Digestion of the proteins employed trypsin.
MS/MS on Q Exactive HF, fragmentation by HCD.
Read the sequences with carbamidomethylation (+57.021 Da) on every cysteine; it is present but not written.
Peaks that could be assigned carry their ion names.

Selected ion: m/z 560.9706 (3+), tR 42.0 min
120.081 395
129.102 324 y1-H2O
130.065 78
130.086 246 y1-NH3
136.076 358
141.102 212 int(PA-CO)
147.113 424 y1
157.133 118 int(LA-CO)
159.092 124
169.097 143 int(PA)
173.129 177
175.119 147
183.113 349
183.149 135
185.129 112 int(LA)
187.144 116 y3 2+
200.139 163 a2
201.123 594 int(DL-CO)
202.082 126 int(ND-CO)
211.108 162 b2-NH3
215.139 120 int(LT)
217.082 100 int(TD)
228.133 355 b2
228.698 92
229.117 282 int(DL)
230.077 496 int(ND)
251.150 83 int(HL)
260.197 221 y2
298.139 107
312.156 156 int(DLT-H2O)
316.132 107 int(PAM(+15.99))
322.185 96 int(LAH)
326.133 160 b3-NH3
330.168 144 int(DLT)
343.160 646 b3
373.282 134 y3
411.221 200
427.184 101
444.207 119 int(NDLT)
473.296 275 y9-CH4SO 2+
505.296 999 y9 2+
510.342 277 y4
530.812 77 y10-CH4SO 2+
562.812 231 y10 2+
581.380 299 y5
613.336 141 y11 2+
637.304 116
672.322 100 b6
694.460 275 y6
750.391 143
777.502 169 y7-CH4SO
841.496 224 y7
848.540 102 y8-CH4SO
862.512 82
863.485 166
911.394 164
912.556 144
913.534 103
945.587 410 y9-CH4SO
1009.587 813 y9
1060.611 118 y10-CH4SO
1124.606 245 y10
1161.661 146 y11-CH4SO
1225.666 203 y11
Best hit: INDLTDPAM(+15.99)LAHLLK [0.99]
Mods: oxidation on M9 | Molecular formula: C74H125N19O23S | Calculated monoisotopic mass: 1679.8916 Da | Precursor mass error: -1.0 ppm | Share of listed intensity explained: 78% | Stretches of unproven order: I1-N2, P7-A8